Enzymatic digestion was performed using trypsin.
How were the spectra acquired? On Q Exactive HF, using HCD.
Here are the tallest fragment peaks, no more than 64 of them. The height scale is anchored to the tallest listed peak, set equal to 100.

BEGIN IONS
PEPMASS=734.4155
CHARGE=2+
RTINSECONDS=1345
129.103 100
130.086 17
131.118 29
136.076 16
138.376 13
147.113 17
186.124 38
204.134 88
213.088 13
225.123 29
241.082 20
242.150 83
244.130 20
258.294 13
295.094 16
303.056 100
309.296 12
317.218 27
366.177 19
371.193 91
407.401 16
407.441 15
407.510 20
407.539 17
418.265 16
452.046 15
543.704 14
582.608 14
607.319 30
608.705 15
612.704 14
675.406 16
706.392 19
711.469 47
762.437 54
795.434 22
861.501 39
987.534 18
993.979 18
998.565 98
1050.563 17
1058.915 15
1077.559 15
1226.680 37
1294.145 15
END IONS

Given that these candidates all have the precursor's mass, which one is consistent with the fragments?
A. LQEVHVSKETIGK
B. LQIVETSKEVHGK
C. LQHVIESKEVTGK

A fits best.

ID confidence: 99%
Marked peaks: 147.113 = y1, 204.134 = y2, 317.218 = y3, 418.265 = y4, 675.406 = y6, 762.437 = y7, 861.501 = y8, 998.565 = y9, 1226.680 = y11, 242.150 = b2, 371.193 = b3, 607.319 = b5, 706.392 = b6, 1050.563 = b9, 129.103 = y1-H2O, 130.086 = y1-NH3, 186.124 = y2-H2O, 225.123 = b2-NH3, 366.177 = internal-EVH